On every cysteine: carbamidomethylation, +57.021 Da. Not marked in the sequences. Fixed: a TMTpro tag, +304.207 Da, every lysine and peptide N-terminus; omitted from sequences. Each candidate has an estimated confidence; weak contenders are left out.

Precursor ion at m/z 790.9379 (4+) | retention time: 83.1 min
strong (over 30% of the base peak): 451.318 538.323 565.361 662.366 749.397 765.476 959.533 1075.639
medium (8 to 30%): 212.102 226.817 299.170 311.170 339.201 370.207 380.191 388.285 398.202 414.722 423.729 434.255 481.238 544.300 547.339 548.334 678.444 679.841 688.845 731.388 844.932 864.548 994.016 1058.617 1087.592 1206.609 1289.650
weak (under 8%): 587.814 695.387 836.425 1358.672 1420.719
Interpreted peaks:
565.361,y2
749.397,b4
1075.639,y7
959.533,b6
765.476,y4
451.318,y1
662.366,b3
538.323,y7++
731.388,b4-H2O
212.102,int. PN
678.444,y3
311.170,int. VPN
1087.592,b7
339.201,int. PIQ
398.202,int. PNVS
299.170,int. ALN
370.207,int. ALNA
434.255,b1
547.339,b2
1058.617,y7-NH3
864.548,y5
1289.650,b9
548.334,y2-NH3
1358.672,b10-H2O
Leading candidate: ELDSPIQSDSIQALNAVPNVSINK (0.99)
Mods: only the fixed ones | Molecular formula: C125[13C]14H232N32[15N]4O46 | Calculated mass: 3159.7273 Da | Mass error: -1.5 ppm | Intensity explained: 78% | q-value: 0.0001 | Protein match: TonB-dependent receptor (Bd1572, Q6MMQ4) | Organism: Bdellovibrio bacteriovorus | Measured neutral mass: 3159.722 Da

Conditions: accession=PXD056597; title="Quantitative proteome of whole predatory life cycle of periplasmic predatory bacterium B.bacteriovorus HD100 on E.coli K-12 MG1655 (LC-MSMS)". The sample was taken from Bdellovibrio bacteriovorus HD100. Recorded for this sample: strain: HD100 and K-12 MG1655; material: cell pellet; genotype: wild type; medium: Ca/HEPES buffer. Protease: trypsin. The spectra were recorded on Orbitrap Fusion Lumos.